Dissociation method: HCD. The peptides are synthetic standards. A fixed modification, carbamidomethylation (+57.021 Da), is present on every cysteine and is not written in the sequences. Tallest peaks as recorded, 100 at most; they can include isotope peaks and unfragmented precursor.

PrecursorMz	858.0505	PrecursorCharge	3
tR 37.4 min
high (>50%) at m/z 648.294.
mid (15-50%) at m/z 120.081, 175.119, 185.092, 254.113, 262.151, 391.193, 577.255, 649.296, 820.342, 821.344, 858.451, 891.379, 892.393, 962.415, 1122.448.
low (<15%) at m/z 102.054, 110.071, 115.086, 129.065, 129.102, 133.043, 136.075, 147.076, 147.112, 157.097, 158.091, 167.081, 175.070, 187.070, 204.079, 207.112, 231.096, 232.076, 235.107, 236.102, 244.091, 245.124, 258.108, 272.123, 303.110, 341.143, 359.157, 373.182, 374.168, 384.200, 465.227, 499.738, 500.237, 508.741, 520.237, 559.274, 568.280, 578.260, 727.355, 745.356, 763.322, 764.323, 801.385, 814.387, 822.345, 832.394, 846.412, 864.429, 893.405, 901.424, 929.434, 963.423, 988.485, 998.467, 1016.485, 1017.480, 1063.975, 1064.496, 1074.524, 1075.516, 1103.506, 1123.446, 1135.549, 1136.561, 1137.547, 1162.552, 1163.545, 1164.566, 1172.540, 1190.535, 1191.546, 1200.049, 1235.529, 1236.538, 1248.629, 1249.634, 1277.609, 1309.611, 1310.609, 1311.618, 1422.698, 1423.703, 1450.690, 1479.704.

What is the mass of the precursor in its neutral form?
The calculation (m/z − 1.00728) × 3 returns 2571.130 Da.

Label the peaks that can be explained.
y1 +R	175.119
y2 +S	262.151
y3 +E	391.193
y4 +E	520.237
y5 +G	577.255
y6 +A	648.294
y7 +D	763.322
y8 +G	820.342
y9 +A	891.379
y10 +A	962.415
y11 +C	1122.448
y12 +L	1235.529
y19^2	1063.975
b2 +SS	175.070
b3 +P	272.123
b4 +S	359.157
b8	846.412
b10 +EQ	1103.506
b11 +S	1190.535
b13 +FL	1450.690
y1-NH3	158.091
y2-NH3	245.124
y3-H2O	373.182
y3-NH3	374.168
b3-H2O	254.113
b4-H2O	341.143
b11-H2O	1172.540
a2	147.076
a10	1075.516
a11	1162.552
a13	1422.698
int(AG)	129.065
int(SP-CO)	157.097
int(SP-H2O)	167.081
int(SP)	185.092
int(DA)	187.070
int(CA-CO)	204.079
int(SF-CO)	207.112
int(CA)	232.076
int(SF)	235.107
int(AGD)	244.091
int(EQ)	258.108
int(CAA)	303.110
int(PFREQS)	745.356
Imm-E	102.054
Imm-F	120.081
Imm-C(cam)	133.043
y5 M+1	578.260
y6 M+1	649.296
y7 M+1	764.323
y8 M+1	821.344
y8 M+2	822.345
y10 M+1	963.423
y11 M+1	1123.446
a11 M+1	1163.545
b11 M+1	1191.546
y12 M+1	1236.538
a13 M+1	1423.703

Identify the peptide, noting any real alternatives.
SSPSSPFREQSFLCAAGDAGEESR
How sure: 99%

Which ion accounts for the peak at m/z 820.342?
m/z 820.342 is identified as y8, representing the last 8 residues (GDAGEESR), charge 1+.

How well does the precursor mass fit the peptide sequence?
The theoretical value, m/z 858.0505, yields a relative error of 0.0 ppm.

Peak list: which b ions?
b2, b3, b4, b8, b10, b11 and b13.